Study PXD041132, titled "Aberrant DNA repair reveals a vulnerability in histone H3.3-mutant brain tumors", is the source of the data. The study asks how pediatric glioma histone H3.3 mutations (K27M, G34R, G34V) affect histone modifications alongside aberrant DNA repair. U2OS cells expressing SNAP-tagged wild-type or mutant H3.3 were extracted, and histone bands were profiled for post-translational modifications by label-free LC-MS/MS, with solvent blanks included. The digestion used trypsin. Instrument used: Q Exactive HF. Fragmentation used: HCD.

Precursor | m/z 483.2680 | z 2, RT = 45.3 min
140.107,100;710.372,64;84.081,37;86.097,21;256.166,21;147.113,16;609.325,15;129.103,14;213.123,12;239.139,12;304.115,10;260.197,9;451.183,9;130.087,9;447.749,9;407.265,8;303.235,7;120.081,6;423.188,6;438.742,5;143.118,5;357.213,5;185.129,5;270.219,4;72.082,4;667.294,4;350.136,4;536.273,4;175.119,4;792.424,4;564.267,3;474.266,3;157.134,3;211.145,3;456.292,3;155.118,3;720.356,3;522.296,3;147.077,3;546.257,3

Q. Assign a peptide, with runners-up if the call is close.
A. AK(+56.03)TSDFLK (90%)

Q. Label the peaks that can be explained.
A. 84.081: Imm-K-NH3, 86.097: Imm-L/I, 120.081: Imm-F, 129.103: y1-H2O, 130.087: y1-NH3, 147.113: y1, 239.139: b2-NH3, 256.166: b2, 260.197: y2, 304.115: int(TSD), 350.136: int(SDF), 357.213: b3, 407.265: y3, 438.742: y7-H2O++, 447.749: y7++, 451.183: int(TSDF), 474.266: prec-H2O++, 522.296: y4, 609.325: y5, 710.372: y6

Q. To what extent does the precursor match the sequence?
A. The m/z calculates to 483.2688, so the error is -1.6 ppm.